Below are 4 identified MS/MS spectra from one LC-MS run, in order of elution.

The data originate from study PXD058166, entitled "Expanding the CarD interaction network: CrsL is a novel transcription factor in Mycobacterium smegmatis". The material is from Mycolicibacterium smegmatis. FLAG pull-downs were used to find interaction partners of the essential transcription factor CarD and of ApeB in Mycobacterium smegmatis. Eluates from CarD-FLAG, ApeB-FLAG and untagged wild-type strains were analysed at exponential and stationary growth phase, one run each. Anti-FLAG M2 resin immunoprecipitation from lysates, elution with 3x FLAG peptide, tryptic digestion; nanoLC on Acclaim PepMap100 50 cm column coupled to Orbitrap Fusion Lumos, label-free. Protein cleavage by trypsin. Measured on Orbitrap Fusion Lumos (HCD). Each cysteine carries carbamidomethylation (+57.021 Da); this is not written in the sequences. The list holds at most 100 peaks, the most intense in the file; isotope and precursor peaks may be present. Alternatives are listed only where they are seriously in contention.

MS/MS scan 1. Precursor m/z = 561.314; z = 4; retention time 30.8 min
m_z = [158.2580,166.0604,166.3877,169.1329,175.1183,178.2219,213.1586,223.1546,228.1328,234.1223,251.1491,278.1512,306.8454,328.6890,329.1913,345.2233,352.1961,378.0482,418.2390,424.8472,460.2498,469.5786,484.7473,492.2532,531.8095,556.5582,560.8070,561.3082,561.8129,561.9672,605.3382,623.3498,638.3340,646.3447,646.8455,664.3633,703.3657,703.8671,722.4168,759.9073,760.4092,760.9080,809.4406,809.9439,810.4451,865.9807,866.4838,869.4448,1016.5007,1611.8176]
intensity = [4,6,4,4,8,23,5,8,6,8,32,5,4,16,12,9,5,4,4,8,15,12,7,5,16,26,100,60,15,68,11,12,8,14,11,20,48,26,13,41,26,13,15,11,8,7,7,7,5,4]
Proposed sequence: LHTGTLVLNNDLRHPVDVAR as its M+2 isotope [0.99]
Calculated mass: 2239.2185 Da | Backbone bonds with an ion: 12 of 19 | Order taken from the database: L1-H2, G4-T5, N9-D11, R13-H14, P15-V16, V18-A19
Interpreted peaks: 175.1183: y1, 213.1586: internal-LV, 223.1546: a2, 228.1328: internal-LN, 251.1491: b2, 328.6890: y6++, 329.1913: y6++ isotope, 345.2233: y3, 352.1961: b3, 460.2498: y4, 492.2532: b5-H2O, 531.8095: y9++, 556.5582: precursor-NH3++++, 560.8070: precursor++++, 605.3382: b6-H2O, 623.3498: b6, 646.3447: b12++, 646.8455: b12++ isotope, 703.3657: y12++, 703.8671: y12++ isotope, 722.4168: b7, 759.9073: y13++, 760.4092: y13++ isotope, 760.9080: y13++ 2nd isotope, 809.4406: y14++, 809.9439: y14++ isotope, 810.4451: y14++ 2nd isotope, 865.9807: y15++, 866.4838: y15++ isotope

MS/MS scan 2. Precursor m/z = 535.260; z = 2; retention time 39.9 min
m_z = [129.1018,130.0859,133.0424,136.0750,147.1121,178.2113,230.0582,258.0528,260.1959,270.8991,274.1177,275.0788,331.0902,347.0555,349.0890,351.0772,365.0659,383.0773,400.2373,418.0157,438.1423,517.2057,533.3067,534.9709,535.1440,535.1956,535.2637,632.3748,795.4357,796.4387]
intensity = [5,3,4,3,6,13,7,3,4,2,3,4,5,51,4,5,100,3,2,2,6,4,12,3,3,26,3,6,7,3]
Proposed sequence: CNYVSWIK [0.99]
Calculated mass: 1068.5063 Da | Backbone bonds with an ion: 5 of 7 | Order taken from the database: C1-N2, S5-W6
Interpreted peaks: 129.1018: y1-H2O, 130.0859: y1-NH3, 133.0424: a1, 136.0750: immonium Y, 147.1121: y1, 258.0528: b2-NH3, 260.1959: y2, 275.0788: b2, 438.1423: b3, 533.3067: y4, 632.3748: y5, 795.4357: y6, 796.4387: y6 isotope

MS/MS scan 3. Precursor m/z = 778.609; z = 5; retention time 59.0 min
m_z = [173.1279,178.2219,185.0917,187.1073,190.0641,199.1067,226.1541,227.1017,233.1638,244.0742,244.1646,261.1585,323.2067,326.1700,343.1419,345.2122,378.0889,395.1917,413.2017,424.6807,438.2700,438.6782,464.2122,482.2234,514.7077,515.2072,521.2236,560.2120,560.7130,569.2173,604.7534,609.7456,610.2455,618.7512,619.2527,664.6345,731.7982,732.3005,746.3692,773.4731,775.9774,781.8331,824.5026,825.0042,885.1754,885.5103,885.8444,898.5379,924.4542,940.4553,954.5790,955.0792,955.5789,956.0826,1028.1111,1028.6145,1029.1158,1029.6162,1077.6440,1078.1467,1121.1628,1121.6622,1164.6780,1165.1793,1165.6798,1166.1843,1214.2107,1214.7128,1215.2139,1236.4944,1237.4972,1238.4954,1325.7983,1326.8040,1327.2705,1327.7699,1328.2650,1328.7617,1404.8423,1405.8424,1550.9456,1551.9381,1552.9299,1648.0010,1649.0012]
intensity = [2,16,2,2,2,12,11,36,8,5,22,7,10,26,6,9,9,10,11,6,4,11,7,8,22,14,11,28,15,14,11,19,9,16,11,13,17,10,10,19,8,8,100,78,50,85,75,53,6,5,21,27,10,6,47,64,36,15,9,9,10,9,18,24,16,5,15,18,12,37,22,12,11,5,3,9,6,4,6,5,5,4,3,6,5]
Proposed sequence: CGCKPCICTVPEVSSVFIFPPKPKDVLTITLTPK [0.90]
Calculated mass: 3888.0062 Da | Backbone bonds with an ion: 16 of 33 | Order taken from the database: C1-C3, K4-I7, C8-T9, P11-E12, I18-F19, P21-K22, P23-L27, T28-L31, P33-K34
Interpreted peaks: 187.1073: internal-VS, 190.0641: a2, 199.1067: internal-TP, 226.1541: y2-H2O, 227.1017: internal-PE, 233.1638: internal-FI-CO, 244.1646: y2, 261.1585: internal-FI, 323.2067: internal-PPK, 326.1700: internal-VPE, 345.2122: y3, 378.0889: b3, 413.2017: internal-PEVS, 438.6782: b7++, 560.2120: b9-H2O++, 560.7130: b9-H2O++ isotope, 569.2173: b9++, 609.7456: b10-H2O++, 610.2455: b10-H2O++ isotope, 618.7512: b10++, 619.2527: b10++ isotope, 731.7982: b12++, 732.3005: b12++ isotope, 773.4731: y7, 775.9774: y14++, 824.5026: y15++, 825.0042: y15++ isotope, 885.1754: y24+++, 885.5103: y24+++ isotope, 885.8444: y24+++ 2nd isotope, 954.5790: y17++, 955.0792: y17++ isotope, 955.5789: y17++ 2nd isotope, 956.0826: y17++ 3rd isotope, 1028.1111: y18++, 1028.6145: y18++ isotope, 1029.1158: y18++ 2nd isotope, 1029.6162: y18++ 3rd isotope, 1077.6440: y19++, 1078.1467: y19++ isotope, 1121.1628: y20++, 1121.6622: y20++ isotope, 1164.6780: y21++, 1165.1793: y21++ isotope, 1165.6798: y21++ 2nd isotope, 1166.1843: y21++ 3rd isotope, 1214.2107: y22++, 1214.7128: y22++ isotope, 1215.2139: y22++ 2nd isotope, 1236.4944: b10, 1237.4972: b10 isotope, 1238.4954: b10 2nd isotope, 1325.7983: y12, 1326.8040: y12 isotope, 1327.2705: y24++, 1550.9456: y14, 1551.9381: y14 isotope, 1552.9299: y14 2nd isotope, 1648.0010: y15, 1649.0012: y15 isotope

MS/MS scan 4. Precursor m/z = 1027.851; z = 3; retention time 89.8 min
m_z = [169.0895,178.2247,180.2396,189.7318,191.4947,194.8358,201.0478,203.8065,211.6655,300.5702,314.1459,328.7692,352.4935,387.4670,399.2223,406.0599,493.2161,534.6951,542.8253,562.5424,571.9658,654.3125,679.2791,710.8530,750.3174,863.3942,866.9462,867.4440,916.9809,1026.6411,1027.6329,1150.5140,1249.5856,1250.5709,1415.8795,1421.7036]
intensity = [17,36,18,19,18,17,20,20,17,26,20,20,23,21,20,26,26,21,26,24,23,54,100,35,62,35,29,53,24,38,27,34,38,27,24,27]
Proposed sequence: DGLISAAHDLAEGGLIQAVVESALAGETGCR as its M+1 isotope [0.90]
Calculated mass: 3079.5244 Da | Backbone bonds with an ion: 10 of 30 | Order taken from the database: D1-I4, S5-G14, I16-A18, E21-A23, G26-E27, T28-R31
Interpreted peaks: 399.2223: b4, 493.2161: y4, 654.3125: b14++, 679.2791: y6, 710.8530: b15++, 750.3174: y7, 863.3942: y8, 866.9462: b18++, 867.4440: b18++ isotope, 1150.5140: y11, 1249.5856: y12